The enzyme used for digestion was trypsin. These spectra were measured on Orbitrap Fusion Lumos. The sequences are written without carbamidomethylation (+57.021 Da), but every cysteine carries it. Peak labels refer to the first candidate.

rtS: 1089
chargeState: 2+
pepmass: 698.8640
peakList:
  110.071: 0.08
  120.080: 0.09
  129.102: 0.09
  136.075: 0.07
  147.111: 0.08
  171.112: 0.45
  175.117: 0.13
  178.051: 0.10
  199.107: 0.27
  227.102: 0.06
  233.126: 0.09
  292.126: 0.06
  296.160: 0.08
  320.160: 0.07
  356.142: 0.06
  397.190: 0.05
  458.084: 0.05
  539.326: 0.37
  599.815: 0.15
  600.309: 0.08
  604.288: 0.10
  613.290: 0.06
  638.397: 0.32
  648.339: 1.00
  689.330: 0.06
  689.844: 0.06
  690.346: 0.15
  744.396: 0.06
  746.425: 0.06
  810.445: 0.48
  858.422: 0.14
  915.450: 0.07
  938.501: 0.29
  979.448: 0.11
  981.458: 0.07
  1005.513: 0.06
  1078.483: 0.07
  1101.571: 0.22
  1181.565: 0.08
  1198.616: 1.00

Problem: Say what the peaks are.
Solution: 175.12 y1 +R | 539.33 y5 | 638.40 y6 +V | 810.45 y8 +GD | 938.50 y9 +Q | 1101.57 y10 +Y | 1198.62 y11 +P | 599.82 y11²⁺ | 648.34 y12²⁺ +P | 199.11 b2 +TP | 296.16 b3 +P | 171.11 a2 | 690.35 precursor-NH3²⁺ | 292.13 YQ internal | 136.08 immonium Y

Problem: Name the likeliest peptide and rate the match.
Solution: TPPYQGDVPPGIR, probability 0.99

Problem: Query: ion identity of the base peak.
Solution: What appears at m/z 1198.616 is y11, namely the last 11 residues (PYQGDVPPGIR), charge 1+.

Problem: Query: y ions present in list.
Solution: y1, y5, y6, y8, y9, y10, y11 and y12.

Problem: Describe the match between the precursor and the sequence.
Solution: Referenced to the computed m/z of 698.8646, the error is -0.9 ppm.